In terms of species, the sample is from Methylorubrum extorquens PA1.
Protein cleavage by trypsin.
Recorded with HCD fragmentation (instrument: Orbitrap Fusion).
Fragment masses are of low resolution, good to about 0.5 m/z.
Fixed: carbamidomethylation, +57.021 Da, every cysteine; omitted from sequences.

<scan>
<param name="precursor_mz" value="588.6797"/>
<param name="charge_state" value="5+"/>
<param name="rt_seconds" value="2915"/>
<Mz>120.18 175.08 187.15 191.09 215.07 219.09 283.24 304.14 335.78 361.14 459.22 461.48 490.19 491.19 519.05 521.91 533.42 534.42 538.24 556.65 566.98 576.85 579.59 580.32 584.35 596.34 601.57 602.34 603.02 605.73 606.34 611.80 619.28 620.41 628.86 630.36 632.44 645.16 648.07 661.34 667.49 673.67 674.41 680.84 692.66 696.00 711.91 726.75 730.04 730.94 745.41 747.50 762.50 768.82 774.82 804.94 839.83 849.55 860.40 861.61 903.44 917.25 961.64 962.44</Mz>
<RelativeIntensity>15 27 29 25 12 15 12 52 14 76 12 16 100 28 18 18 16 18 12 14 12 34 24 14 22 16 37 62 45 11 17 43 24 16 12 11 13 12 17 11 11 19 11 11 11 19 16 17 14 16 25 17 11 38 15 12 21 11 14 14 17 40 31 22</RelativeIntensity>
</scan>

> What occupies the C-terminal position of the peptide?
Arginine (R)

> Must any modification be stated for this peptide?
No, there is none to report.

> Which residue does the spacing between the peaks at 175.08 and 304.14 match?
A difference of 129.06 is observed; it matches glutamate (E), residue mass 129.04.

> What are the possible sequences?
AFEHVFEHLDRLNSHVSTGGSEGEER
Match confidence: very strong, 99%

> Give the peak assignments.
120.18	Imm-F
175.08	y1
191.09	a2
219.09	b2
304.14	y2
490.19	y4
491.19	y4 M+1
584.35	b5
611.80	b15^3
619.28	y5
804.94	b13^2
860.40	b7
917.25	b15^2